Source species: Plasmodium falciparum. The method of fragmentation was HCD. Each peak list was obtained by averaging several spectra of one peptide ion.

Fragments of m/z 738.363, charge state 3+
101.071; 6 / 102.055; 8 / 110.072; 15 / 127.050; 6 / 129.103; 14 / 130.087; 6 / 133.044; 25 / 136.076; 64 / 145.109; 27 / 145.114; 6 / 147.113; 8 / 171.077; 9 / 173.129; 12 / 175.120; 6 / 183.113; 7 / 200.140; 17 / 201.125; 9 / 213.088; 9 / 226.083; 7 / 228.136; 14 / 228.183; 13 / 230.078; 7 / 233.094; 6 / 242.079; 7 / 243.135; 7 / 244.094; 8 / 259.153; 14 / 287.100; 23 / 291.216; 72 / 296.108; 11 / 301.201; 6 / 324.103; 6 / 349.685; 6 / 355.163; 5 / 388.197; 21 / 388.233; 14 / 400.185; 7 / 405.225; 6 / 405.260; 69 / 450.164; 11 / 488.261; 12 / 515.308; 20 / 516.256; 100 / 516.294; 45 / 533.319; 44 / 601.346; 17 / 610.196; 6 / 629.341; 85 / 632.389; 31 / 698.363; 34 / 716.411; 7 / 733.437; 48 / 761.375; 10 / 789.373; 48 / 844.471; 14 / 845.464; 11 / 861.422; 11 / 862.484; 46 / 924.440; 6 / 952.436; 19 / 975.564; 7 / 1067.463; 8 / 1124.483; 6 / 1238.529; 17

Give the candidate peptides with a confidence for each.
[iTRAQ4plex]-DEQIC[Carbamidomethyl]YNGNIETVQNK[iTRAQ4plex] 98%

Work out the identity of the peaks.
291.22 is y(1), 405.26 is y(2), 136.08 is imm(Y), 733.44 is y(5), 862.48 is y(6), 516.29 is y(3)-NH3, 533.32 is y(3), 632.39 is y(4), 145.11 is tag ion, 133.04 is imm(C(cam)), 515.31 is y(3)-H2O, 1238.53 is b(9), 200.14 is internal-NI-CO, 388.23 is y(2)-NH3, 228.14 is internal-NI, 844.47 is y(6)-H2O, 173.13 is internal-TV-CO, 296.11 is internal-C[Carbamidomethyl]Y-CO, 845.46 is y(6)-H2O M+1, 201.13 is internal-TV, 102.06 is imm(E), 1067.46 is b(7), 183.11 is internal-TV-H2O, 716.41 is y(5)-NH3, 243.14 is internal-IE, 975.56 is y(7), 1124.48 is b(8), 101.07 is imm(Q), 324.10 is internal-C[Carbamidomethyl]Y

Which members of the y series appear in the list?
y1, y2, y3, y4, y5, y6 and y7.

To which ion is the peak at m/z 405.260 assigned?
m/z 405.260 is due to y(2), that is, the last 2 residues (NK), charge 1+.